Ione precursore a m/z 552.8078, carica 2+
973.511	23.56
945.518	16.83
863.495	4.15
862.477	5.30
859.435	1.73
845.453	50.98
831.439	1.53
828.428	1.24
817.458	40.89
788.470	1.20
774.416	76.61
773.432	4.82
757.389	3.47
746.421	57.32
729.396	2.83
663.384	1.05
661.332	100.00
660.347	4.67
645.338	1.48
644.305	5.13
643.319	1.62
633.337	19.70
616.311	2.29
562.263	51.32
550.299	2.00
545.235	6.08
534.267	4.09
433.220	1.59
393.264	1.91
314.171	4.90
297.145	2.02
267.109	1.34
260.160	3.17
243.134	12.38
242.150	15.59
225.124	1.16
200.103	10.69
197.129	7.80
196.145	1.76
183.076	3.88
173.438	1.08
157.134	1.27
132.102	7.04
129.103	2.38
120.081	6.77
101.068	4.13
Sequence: REFEVIAQI - 99%
Share of listed intensity explained: 89%
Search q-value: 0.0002
Organism: Homo sapiens
Measured neutral mass: 1103.601 Da
Residues whose order the peaks leave open: R1-F3
Peak assignments: 120.08 = imm. F; 132.10 = y1; 200.10 = internal AQ; 242.15 = y2-H2O; 243.13 = y2-NH3; 260.16 = y2; 314.17 = y3-NH3; 433.22 = b3; 534.27 = a4; 545.24 = b4-NH3; 562.26 = b4; 633.34 = a5; 643.32 = b5-H2O; 644.31 = b5-NH3; 661.33 = b5; 746.42 = a6; 757.39 = b6-NH3; 774.42 = b6; 817.46 = a7; 828.43 = b7-NH3; 845.45 = b7; 945.52 = a8; 973.51 = b8

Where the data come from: Sampled organism(s): Homo sapiens. Take into account that no protease digestion was applied to these peptides. Source instrument: Orbitrap Fusion.